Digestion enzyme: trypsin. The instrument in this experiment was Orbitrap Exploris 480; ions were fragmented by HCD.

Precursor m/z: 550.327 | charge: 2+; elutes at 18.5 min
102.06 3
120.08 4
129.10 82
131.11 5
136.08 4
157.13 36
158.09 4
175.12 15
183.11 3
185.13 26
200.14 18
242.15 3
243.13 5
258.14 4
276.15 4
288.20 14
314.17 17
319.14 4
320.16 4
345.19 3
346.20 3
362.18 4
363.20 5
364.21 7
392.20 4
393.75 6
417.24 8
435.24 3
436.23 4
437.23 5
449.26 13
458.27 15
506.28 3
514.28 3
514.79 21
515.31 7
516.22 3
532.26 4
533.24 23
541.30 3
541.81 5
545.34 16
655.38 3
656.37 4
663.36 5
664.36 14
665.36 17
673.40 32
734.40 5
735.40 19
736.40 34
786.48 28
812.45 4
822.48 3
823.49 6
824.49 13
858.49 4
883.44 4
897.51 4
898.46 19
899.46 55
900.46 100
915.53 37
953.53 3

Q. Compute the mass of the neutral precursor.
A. Subtract 1.00728 from the m/z and multiply the result by 2: 1098.639 Da.

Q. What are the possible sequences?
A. ALEIQKELR, very high

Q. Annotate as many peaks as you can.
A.
imm(E)	102.06
a2	157.13
y1-NH3	158.09
y1	175.12
b2	185.13
y2	288.20
b3	314.17
y6++	393.75
y3	417.24
y7-H2O++	449.26
y7++	458.27
p-NH3++	541.81
y4	545.34
y5-H2O	655.38
y5-NH3	656.37
y5	673.40
y6	786.48
b7	812.45
y7-H2O	897.51
y7	915.53
Another precursor seems to contribute: AKYAINGFGR/2 at m/z 548.80, with b2 200.14, b3 363.20, y4 436.23, y6 663.36, y7 734.40